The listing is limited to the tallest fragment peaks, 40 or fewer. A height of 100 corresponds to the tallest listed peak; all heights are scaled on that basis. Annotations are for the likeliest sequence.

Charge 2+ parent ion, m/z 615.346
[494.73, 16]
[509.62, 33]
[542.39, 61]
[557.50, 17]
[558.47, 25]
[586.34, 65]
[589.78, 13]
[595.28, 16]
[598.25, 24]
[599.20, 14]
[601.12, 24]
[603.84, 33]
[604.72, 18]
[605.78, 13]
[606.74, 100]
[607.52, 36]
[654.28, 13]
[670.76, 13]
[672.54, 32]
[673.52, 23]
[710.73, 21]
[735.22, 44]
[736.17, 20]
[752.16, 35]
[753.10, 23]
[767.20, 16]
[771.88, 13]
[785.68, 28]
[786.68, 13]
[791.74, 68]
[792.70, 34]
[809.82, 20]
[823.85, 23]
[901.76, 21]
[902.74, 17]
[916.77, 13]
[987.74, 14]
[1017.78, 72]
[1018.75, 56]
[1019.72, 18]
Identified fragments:
mz,ion
557.50,y5
672.54,y6 +D
785.68,y7 +L
916.77,y8 +M
1017.78,y9 +T
509.62,y9(2+)
558.47,b5
606.74,precursor-H2O(2+)
786.68,y7 M+1
1018.75,y9 M+1
Sequences that fit:
- IVTMLDPLEAK (very strong)
Mods: none
Bond coverage: 5 of 10
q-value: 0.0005
Organism: Selaginella moellendorffii
Residues the ladder does not order: I1-V2, P7-K11

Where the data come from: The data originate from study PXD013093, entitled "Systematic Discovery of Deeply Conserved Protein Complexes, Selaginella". Sample origin: Selaginella moellendorffii. Co-fractionation mass spectrometry of a native protein extract from the spike moss Selaginella moellendorffii to discover conserved protein complexes. One extract from green tissue was separated by size exclusion chromatography and by a triple-column ion exchange series, and each fraction was analysed by LC-MS/MS. The sample: run type: fraction series; material: green tissue; extract: native protein extract, size exclusion chromatography; fraction: SEC fraction 23. Cleaved with trypsin. Analysis was carried out on Orbitrap Fusion Lumos. Low-resolution MS/MS; allow 0.5 m/z on fragment masses.